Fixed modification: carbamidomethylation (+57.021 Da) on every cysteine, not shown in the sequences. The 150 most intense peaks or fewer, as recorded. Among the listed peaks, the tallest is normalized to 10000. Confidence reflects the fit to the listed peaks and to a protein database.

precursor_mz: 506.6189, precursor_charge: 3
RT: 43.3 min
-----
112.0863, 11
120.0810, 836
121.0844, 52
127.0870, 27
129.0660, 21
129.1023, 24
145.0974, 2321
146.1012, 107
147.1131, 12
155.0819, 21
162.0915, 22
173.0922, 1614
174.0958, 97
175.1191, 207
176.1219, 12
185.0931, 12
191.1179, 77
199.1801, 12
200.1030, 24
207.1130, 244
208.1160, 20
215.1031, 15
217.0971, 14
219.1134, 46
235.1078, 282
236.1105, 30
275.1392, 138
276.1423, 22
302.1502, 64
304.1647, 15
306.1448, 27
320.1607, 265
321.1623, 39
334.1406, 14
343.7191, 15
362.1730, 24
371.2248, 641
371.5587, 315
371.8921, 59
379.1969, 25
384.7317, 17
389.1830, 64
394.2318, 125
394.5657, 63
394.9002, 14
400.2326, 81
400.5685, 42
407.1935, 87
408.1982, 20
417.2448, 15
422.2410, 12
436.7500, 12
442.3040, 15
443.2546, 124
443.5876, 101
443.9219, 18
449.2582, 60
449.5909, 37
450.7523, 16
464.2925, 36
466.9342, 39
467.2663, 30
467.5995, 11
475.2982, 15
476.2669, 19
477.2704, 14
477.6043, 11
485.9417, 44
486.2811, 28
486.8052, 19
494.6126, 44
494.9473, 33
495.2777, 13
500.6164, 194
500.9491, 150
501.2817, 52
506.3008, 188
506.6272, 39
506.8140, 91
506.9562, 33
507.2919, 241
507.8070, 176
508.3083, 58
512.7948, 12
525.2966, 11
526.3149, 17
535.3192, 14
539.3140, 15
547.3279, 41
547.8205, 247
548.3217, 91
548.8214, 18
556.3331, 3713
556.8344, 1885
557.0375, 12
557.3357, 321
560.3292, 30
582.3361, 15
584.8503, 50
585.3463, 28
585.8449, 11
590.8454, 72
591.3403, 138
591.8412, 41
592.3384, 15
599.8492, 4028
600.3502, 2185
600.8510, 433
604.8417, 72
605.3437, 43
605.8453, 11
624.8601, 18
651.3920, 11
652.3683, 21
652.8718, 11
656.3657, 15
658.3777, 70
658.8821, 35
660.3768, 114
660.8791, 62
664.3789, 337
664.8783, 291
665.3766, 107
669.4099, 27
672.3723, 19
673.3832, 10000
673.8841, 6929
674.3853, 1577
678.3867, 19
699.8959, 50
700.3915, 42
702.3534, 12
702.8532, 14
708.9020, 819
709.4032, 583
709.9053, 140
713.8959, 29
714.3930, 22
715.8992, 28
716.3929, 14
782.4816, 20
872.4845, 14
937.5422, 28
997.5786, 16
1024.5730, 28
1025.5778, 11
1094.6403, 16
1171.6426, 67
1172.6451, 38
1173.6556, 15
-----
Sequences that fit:
  TAFSPSQLLRLER | 0.90
Mass error: -0.9 ppm
Explained intensity: 91%
Backbone bonds with an ion: 9 of 12
Fragment annotation: 112.09 (imm R-NH3); 120.08 (imm F); 121.08 (imm F isotope); 145.10 (a2); 146.10 (a2 isotope); 155.08 (b2-H2O); 173.09 (b2); 174.10 (b2 isotope); 175.12 (y1); 176.12 (y1 isotope); 185.09 (SP internal); 191.12 (AF-CO internal); 207.11 (FS-CO internal); 208.12 (FS-CO internal isotope); 217.10 (FS-H2O internal); 219.11 (AF internal); 235.11 (FS internal); 236.11 (FS internal isotope); 302.15 (b3-H2O); 304.16 (y2); 306.14 (AFS internal); 320.16 (b3); 321.16 (b3 isotope); 343.72 (y5^2+); 379.20 (a4); 389.18 (b4-H2O); 400.23 (y10^3+); 400.57 (y10^3+ isotope); 407.19 (b4); 408.20 (b4 isotope); 417.24 (y3); 449.26 (y11^3+); 449.59 (y11^3+ isotope); 464.29 (y7^2+); 500.62 (p-H2O^3+); 500.95 (p-H2O^3+ isotope); 501.28 (p-H2O^3+ 2nd isotope); 547.33 (y9-H2O^2+); 547.82 (y9-NH3^2+); 548.32 (y9-NH3^2+ isotope); 548.82 (y9-NH3^2+ 2nd isotope); 556.33 (y9^2+); 556.83 (y9^2+ isotope); 557.34 (y9^2+ 2nd isotope); 590.85 (y10-H2O^2+); 591.34 (y10-NH3^2+); 591.84 (y10-NH3^2+ isotope); 592.34 (y10-NH3^2+ 2nd isotope); 599.85 (y10^2+); 600.35 (y10^2+ isotope); 600.85 (y10^2+ 2nd isotope); 664.38 (y11-H2O^2+); 664.88 (y11-H2O^2+ isotope); 665.38 (y11-H2O^2+ 2nd isotope); 669.41 (y5-NH3); 672.37 (b12^2+); 673.38 (y11^2+); 673.88 (y11^2+ isotope); 674.39 (y11^2+ 2nd isotope); 699.90 (y12-H2O^2+); 700.39 (y12-H2O^2+ isotope); 708.90 (y12^2+); 709.40 (y12^2+ isotope); 709.91 (y12^2+ 2nd isotope); 782.48 (y6-NH3); 997.58 (y8-NH3); 1094.64 (y9-NH3)

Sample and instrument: Experimental condition: run type: standard. Frag. method: HCD. Sample: chemically synthesised peptides.